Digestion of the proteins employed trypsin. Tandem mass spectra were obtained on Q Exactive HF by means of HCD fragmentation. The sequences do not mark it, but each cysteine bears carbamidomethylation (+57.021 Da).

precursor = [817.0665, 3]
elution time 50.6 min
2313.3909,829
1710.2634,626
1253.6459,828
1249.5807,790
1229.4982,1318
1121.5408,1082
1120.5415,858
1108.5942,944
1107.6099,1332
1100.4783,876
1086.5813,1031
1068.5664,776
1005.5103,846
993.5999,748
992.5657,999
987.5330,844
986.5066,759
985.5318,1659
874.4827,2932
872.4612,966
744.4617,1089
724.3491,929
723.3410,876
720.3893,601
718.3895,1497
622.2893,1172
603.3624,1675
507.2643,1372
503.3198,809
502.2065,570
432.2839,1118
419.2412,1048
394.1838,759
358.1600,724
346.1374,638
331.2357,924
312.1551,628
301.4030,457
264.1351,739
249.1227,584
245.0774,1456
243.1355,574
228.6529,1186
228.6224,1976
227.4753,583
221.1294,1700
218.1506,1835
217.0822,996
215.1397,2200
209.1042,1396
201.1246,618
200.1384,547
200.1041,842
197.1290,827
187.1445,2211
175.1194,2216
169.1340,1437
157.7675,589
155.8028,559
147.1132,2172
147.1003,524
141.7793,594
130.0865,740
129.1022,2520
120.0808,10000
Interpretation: HANALDTFDDEIDTFLQATLAK (confidence 0.99)
Molecular formula: C108H165N27O38
Calculated mass: 2448.1809 Da
Precursor error: -1.3 ppm
Intensity explained: 42%
Cleavages seen: 15 of 21
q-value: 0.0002
Neutral mass: 2448.178 Da
Order not fixed by the main ion series: H1-A2, N3-A4, F8-D10, T14-F15, L16-Q17
Fragment assignments: 120.08 -> immonium F | 129.10 -> y1-H2O | 130.09 -> y1-NH3 | 147.11 -> y1 | 200.14 -> y2-H2O | 201.12 -> y2-NH3 | 209.10 -> b2 | 218.15 -> y2 | 331.24 -> y3 | 358.16 -> int(DEI) | 394.18 -> b4 | 432.28 -> y4 | 503.32 -> y5 | 507.26 -> b5 | 622.29 -> b6 | 723.34 -> b7 | 744.46 -> y7 | 992.57 -> y9 | 1100.48 -> b10 | 1107.61 -> y10 | 1229.50 -> b11
Looks chimeric with: GESLRDTLLTLEDMGVDAIIMR (3+), giving 175.12 -> y1 | 419.24 -> y3 | 603.36 -> y5 | 718.39 -> y6 | 874.48 -> y8 | 985.53 -> b9 | 1086.58 -> b10